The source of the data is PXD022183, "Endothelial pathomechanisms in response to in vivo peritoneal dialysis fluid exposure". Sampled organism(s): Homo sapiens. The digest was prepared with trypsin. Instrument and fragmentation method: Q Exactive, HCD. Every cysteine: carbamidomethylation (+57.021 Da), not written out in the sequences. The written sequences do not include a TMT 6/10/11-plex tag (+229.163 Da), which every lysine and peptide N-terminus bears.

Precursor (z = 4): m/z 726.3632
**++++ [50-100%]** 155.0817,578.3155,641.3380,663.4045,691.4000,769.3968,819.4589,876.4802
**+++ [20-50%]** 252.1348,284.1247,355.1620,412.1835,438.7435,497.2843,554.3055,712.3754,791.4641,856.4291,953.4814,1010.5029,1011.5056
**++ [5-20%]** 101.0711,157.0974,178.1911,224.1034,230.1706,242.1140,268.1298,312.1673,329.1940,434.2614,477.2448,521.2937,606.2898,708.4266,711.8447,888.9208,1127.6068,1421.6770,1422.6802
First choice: GFSGLQGPPGPP(ox)GSPGEQGPSGASGPAGPR (0.50); alternatively GFSGLQGPPGPPGSP(ox)GEQGPSGASGPAGPR (0.20)
The site of the modification is ambiguous.
Peak assignments (best match): y3 329.1940 | y5 497.2843 | y6 554.3055 | y7 641.3380 | y8 712.3754 | y9 769.3968 | y10 856.4291 | y11 953.4814 | y11 2+ 477.2448 | y12 1010.5029 | y16 1421.6770 | b2 434.2614 | b3 521.2937 | b4 578.3155 | b5 691.4000 | b6 819.4589 | b7 876.4802 | b10 1127.6068 | y3-NH3 312.1673 | a5 663.4045 | a6 791.4641 | int GP 155.0817 | int GSP-H2O 224.1034 | int GSP 242.1140 | int GPP 252.1348 | int GPP(ox) 268.1298 | int PGE 284.1247 | int PP(ox)GS 355.1620 | int PGEQ 412.1835 | immonium Q 101.0711 | cleaved tag 230.1706 | y12 iso1 1011.5056 | y16 iso1 1422.6802